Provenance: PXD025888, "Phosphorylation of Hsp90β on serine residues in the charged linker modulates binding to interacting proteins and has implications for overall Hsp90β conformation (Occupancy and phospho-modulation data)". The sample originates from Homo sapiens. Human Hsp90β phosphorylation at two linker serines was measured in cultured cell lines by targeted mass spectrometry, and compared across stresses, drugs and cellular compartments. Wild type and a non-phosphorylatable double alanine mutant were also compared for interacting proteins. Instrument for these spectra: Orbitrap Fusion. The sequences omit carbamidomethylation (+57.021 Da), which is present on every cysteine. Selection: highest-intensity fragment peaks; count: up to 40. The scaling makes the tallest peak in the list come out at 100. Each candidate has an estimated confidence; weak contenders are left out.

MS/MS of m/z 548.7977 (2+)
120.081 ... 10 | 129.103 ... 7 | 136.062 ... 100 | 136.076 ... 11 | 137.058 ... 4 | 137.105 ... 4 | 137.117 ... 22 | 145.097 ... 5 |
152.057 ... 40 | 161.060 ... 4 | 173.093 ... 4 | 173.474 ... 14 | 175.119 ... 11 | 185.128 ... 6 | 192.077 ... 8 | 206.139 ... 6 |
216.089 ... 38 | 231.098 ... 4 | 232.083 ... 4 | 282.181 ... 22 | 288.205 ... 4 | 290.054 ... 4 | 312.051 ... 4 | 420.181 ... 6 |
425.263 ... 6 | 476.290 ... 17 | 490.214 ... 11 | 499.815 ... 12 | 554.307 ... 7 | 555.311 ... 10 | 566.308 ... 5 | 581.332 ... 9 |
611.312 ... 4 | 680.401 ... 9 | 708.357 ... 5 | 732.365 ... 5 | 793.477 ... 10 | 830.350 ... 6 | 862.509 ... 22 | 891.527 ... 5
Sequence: K(+8)S(ph)IVAVEPR(+10), 99%
Modifications: a heavy SILAC label on K1, phosphorylation on S2 and a heavy SILAC label on R9
Elemental formula: C32[13C]12H80N7[15N]6O16P
Mass error: +0.0 ppm
Bonds covered: 5 of 8
Protein: Zinc finger MYM-type protein 4 (ZMYM4, Q5VZL5)
Position in protein: 1180-1188
Organism: Homo sapiens
Observed mass: 1095.581 Da
Order not fixed by the main ion series: K1-S2, A5-E7
Peak annotations: 282.181 -> y2+, 862.509 -> y8-H3PO4+, 499.815 -> precursor-H3PO4++, 793.477 -> y7+, 581.332 -> y5+, 680.401 -> y6+, 185.128 -> y1+, 206.139 -> b2-H3PO4+